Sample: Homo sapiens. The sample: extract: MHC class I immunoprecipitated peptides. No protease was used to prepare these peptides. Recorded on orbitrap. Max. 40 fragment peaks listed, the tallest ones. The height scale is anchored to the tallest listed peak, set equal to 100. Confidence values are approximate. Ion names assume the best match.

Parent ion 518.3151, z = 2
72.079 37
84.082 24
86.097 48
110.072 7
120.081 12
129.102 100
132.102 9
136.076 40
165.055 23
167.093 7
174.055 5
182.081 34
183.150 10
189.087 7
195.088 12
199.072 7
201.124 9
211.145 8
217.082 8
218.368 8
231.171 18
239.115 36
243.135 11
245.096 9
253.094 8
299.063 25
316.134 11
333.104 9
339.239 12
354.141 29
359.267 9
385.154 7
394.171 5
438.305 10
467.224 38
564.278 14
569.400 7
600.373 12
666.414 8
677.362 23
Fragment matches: 132.10 y1 +I, 231.17 y2 +V, 359.27 y3 +K, 569.40 y5 +PI, 239.12 b2 +TH, 354.14 b3 +D, 467.22 b4 +I, 564.28 b5 +P, 677.36 b6 +I, 339.24 PIK internal, 438.31 PIKV internal, 72.08 imm(V), 84.08 imm(K-NH3), 86.10 imm(L/I), 110.07 imm(H)
Plausible peptides:
  THDIPIKVI, probability 0.99
Mods: none | Calculated monoisotopic mass: 1034.6124 Da | Share of listed intensity explained: 45% | From protein: Checkpoint protein HUS1 (HUS1, O60921) | Protein positions: 130-138 | Organism: Homo sapiens | Precursor neutral mass: 1034.616 Da